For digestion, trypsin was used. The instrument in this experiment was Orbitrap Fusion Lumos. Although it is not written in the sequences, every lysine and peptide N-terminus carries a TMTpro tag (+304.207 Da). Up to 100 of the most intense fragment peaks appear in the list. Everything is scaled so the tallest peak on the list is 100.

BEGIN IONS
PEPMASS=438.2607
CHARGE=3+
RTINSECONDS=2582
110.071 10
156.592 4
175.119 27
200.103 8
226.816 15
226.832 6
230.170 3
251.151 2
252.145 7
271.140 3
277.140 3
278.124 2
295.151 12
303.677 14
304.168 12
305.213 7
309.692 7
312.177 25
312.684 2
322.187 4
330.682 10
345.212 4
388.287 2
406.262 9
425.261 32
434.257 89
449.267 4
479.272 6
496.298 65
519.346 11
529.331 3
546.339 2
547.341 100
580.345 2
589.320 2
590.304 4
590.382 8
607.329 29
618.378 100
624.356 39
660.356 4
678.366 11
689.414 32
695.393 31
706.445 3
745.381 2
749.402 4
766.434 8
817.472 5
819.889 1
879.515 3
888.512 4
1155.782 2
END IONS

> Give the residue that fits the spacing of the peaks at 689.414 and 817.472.
Observed difference: 128.058. Matching residue: glutamine (Q). Residue mass: 128.059.

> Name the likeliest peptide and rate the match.
ELAAQAIHR
Conf.: 99%

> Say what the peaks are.
b3 at 618.378; b2 at 547.341; b1 at 434.257; y4 at 496.298; y5 at 624.356; y3 at 425.261; b4 at 689.414; y6 at 695.393; y5-NH3 at 607.329; y1 at 175.119; y2 at 312.177; y5-NH3²⁺ at 304.168; y2-NH3 at 295.151; y6-NH3 at 678.366; a2 at 519.346; imm. H at 110.071; a1 at 406.262; y7 at 766.434; int. AQ at 200.103; a3 at 590.382; cleaved tag at 305.213; y4-NH3 at 479.272; b5 at 817.472; y7-NH3 at 749.402; int. AIH at 322.187; b6 at 888.512; y2²⁺ at 156.592; b2-H2O at 529.331; y8 at 879.515; int. AAQ at 271.140; y5²⁺ at 312.684; int. IH at 251.151

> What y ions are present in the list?
y1, y2, y3, y4, y5, y6, y7 and y8.

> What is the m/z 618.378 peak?
The peak at m/z 618.378 is the ion b3, which here means the first 3 residues (ELA), charge 1+.

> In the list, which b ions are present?
b1, b2, b3, b4, b5 and b6.